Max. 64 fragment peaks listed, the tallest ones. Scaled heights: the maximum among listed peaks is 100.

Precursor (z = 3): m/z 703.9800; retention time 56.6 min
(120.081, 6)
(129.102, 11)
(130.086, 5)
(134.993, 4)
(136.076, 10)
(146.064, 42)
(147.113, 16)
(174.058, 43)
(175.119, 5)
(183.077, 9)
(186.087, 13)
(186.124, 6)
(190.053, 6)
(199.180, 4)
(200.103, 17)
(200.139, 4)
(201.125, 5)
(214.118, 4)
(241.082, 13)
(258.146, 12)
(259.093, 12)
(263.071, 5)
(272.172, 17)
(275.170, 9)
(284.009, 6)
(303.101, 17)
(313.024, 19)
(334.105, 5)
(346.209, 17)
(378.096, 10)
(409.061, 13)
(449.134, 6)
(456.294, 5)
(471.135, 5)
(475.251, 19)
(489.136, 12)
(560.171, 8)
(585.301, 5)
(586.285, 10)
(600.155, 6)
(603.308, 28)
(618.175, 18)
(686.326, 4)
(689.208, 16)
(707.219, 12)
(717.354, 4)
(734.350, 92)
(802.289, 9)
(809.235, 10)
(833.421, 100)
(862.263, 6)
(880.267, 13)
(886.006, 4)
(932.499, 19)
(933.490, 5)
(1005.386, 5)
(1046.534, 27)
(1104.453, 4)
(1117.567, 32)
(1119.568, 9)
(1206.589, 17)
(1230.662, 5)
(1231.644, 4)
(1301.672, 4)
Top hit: (+42.01)-MEEDDM(+15.99)ALANVVMQEAQK (high)
Modified residues: acetylation on the N-terminus and oxidation on M6 | Precursor error: +5.6 ppm | Explained intensity: 71% | Backbone bonds with an ion: 14 of 17 | From protein: Condensin-2 complex subunit D3 (NCAPD3, P42695) | Order not fixed by the main ion series: E3-M6
Fragment assignments:
129.102 y1-18
130.086 y1-17
146.064 a1
147.113 y1
174.058 b1
186.087 internal-AN
186.124 internal-NV-28
200.103 internal-AQ
214.118 internal-NV
241.082 internal-EE-18
258.146 y2-17
259.093 internal-EE
263.071 internal-DM(+15.99)
275.170 y2
303.101 b2
334.105 internal-DM(+15.99)A
346.209 y3
378.096 internal-DDM(+15.99)
449.134 internal-DDM(+15.99)A
475.251 y4
585.301 y5-18
586.285 y5-17
603.308 y5
734.350 y6
809.235 b6
833.421 y7
862.263 b7-18
880.267 b7
932.499 y8
1046.534 y9
1117.567 y10
1230.662 y11
1301.672 y12

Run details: Sample origin: Homo sapiens. Which fragmentation method? HCD.